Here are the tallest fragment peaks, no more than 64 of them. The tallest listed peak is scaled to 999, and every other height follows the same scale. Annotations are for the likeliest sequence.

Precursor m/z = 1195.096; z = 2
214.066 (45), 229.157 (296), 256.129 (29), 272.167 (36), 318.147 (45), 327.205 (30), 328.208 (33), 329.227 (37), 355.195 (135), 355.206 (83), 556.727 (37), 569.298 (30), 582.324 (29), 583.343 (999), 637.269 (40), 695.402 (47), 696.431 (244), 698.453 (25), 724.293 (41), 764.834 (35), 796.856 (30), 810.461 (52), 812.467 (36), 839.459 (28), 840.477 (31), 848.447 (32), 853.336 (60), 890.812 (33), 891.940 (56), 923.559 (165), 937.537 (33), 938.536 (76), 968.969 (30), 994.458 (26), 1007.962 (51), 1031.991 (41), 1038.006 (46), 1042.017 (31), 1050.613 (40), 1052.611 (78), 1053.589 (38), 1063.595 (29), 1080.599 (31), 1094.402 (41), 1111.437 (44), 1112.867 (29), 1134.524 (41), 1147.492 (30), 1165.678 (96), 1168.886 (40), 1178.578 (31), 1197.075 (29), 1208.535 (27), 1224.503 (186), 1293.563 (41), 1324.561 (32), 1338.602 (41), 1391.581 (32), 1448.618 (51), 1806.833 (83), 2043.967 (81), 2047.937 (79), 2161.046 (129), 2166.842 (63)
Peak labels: 229.157 = y2; 583.343 = y6; 696.431 = y7; 810.461 = y8; 923.559 = y9; 1052.611 = y10; 1165.678 = y11; 637.269 = b5; 724.293 = b6; 853.336 = b7; 1111.437 = b9; 1224.503 = b10; 1806.833 = b15; 2161.046 = b19; 1094.402 = b9-NH3; 1448.618 = b12-H2O; 2043.967 = b18-H2O; 256.129 = PTG internal; 355.195 = PTGV internal
Best candidate: YLDNMSEEEILELNIPTGVPL
ID confidence: very high, 99%
Mods: none
Formula: C106H169N23O37S
Calculated mass: 2388.1770 Da
Peptide ends: one end was not made by the enzyme
Order taken from the database: Y1-M5, P16-V19, P20-L21

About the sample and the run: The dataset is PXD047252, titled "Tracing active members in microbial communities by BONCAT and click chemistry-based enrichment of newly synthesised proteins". The study covers Saccharomyces cerevisiae and Escherichia coli str. K-12 substr. W3110. Conditions of this sample: extract: newly synthesised protein eluate (amino acid-blocked streptavidin beads). Protease for the digest: trypsin. Measurements were performed with Bruker Daltonics timsTOF series as the instrument.